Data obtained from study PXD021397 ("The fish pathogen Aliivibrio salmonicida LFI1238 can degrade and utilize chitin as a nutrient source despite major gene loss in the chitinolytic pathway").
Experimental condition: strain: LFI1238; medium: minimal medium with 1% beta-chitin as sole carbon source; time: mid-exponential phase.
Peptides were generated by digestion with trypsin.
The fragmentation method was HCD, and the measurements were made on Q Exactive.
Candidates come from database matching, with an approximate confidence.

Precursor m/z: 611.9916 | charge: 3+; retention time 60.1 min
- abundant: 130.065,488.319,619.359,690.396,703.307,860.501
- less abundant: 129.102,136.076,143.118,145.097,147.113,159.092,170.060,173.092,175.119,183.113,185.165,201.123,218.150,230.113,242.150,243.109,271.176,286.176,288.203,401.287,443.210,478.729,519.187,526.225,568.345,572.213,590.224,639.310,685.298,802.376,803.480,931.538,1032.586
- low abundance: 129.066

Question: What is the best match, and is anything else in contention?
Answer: ADM[+15.9949]GGAALVTAGLAMSILR 99%

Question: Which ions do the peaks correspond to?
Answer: 129.066 is internal GA, 145.097 is internal TA-CO, 173.092 is internal TA, 175.119 is y1, 183.113 is internal VT-H2O, 201.123 is internal VT, 230.113 is internal TAG, 242.150 is internal AGL, 271.176 is y2-NH3, 288.203 is y2, 401.287 is y3, 488.319 is y4, 519.187 is b6, 526.225 is b7-CH4SO, 572.213 is b7-H2O, 590.224 is b7, 619.359 is y5, 639.310 is b8-CH4SO, 685.298 is b8-H2O, 690.396 is y6, 703.307 is b8, 802.376 is b9, 803.480 is y7, 860.501 is y8, 931.538 is y9, 1032.586 is y10